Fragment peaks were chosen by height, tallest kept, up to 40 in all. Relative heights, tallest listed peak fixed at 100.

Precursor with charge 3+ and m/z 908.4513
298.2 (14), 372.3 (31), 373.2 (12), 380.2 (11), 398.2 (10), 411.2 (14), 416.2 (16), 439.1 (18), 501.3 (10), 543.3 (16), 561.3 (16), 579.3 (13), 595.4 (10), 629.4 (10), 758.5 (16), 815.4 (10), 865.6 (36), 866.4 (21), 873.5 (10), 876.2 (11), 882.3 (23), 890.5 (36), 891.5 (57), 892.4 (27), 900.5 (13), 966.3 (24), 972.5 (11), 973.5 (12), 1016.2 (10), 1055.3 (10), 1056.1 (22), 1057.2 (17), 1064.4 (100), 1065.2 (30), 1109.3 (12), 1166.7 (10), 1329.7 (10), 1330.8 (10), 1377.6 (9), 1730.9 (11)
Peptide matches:
1. SGSTTYPVTVTDNAGNSVTIEKEPQK (90%)
Precursor error: +0.9 ppm
Intensity explained: 42%
Residues whose order the peaks leave open: S1-Y6, P7-V8, T9-V10, D12-A14, G15-V18, T19-I20, P24-K26
What each peak is:
- y3, 372.3
- b5-18, 416.2
- y4, 501.3
- b6-18, 579.3
- y5, 629.4
- y6, 758.5
- y15^2, 815.4
- y16^2, 865.6
- y18^2, 966.3
- y8, 972.5
- y20-18^2, 1055.3
- y20^2, 1064.4
- y12, 1329.7
- y12 13C, 1330.8
- y16, 1730.9

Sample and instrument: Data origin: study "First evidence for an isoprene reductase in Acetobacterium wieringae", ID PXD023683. Recorded for this sample: organism: enrichment culture (Acetobacterium wieringae and Comamonas sp.); material: cells; medium: H2/bicarbonate minimal medium; treatment: no isoprene; time: 10 days. Digest: trypsin. Peptides were fragmented with HCD and the spectra were recorded on Orbitrap Fusion Lumos. MS2 resolution: low (0.5 m/z tolerance).